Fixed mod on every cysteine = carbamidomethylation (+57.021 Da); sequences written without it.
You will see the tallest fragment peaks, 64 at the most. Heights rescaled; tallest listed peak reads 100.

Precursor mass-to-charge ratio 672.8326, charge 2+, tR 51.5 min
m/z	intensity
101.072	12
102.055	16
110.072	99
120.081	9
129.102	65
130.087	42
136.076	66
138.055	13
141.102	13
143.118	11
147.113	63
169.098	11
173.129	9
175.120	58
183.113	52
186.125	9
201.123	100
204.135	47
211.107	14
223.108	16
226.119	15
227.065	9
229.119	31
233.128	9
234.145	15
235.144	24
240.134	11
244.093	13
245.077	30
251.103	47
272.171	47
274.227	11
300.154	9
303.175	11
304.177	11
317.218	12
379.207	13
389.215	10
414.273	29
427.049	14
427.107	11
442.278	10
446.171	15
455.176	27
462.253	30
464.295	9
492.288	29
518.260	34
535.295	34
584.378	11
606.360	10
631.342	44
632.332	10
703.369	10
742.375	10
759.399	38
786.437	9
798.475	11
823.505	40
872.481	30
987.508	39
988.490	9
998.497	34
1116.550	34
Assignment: EVEDLQLEVDR
Estimated confidence: firm
Formula: C56H93N15O23 | Calculated mass: 1343.6569 Da | Precursor mass error: -4.6 ppm | Matched intensity: 30% | Backbone bonds with an ion: 8 of 10 | Stretches of unproven order: E1-V2, V9-D10
What each peak is: {"Imm-Q": 101.07, "a1": 102.06, "y1": 175.12, "a2": 201.12, "b2-H2O": 211.11, "b2": 229.12, "y3": 389.22, "b4-H2O": 455.18, "y4": 518.26, "y5": 631.34, "y6-NH3": 742.38, "y6": 759.40, "y7": 872.48, "y8": 987.51, "y9": 1116.55}

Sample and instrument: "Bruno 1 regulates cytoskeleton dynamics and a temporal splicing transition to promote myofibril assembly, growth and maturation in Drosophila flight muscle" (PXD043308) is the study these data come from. The sample comes from Drosophila melanogaster. Sample conditions: material: flight muscle. The proteins were cleaved with trypsin. The measurements used Q Exactive HF as the mass spectrometer and HCD for fragmentation.